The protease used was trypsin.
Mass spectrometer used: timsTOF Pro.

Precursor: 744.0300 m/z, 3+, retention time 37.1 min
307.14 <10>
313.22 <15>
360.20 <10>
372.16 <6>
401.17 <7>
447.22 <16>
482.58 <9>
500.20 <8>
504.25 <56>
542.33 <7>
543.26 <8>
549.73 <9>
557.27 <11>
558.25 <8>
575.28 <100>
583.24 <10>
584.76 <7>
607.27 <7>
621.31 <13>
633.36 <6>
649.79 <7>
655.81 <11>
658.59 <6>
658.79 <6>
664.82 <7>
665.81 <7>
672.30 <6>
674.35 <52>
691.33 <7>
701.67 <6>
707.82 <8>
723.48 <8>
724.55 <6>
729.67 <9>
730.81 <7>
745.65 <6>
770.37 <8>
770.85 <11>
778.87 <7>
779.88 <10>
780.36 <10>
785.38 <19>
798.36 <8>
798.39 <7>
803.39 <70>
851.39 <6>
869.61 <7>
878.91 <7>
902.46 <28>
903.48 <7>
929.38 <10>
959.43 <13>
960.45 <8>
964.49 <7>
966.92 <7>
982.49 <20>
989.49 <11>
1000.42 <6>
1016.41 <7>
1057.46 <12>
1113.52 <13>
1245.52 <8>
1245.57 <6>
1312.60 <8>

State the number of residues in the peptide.
Number of residues: 22.

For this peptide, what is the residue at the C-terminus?
Arginine, symbol R.

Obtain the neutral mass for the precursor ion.
The expression (m/z − 1.00728) × 3 evaluates to 2229.068 Da.

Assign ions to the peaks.
360.20 [y4]; 447.22 [y5]; 504.25 [y6]; 575.28 [y7]; 674.35 [y8]; 803.39 [y9]; 902.46 [y10]; 989.49 [y11]; 959.43 [y19²⁺]; 313.22 [b3]; 982.49 [b9]; 1113.52 [b10]; 557.27 [b10²⁺]; 621.31 [b11²⁺]; 664.82 [b12²⁺]; 778.87 [b14²⁺]; 558.25 [y7-NH3]; 785.38 [y9-H2O]; 964.49 [b9-H2O]; 655.81 [b12-H2O²⁺]

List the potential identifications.
ALKPPC[+57.0215]DLSMQSVEVAGSGGAR (99%)

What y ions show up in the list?
y4, y5, y6, y7, y8, y9, y10, y11 and y19.

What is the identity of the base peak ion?
The ion y7 accounts for m/z 575.28: the last 7 residues (AGSGGAR), charge 1+.

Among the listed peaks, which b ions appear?
b3, b9, b10, b11, b12 and b14.

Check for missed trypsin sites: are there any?
Zero missed sites.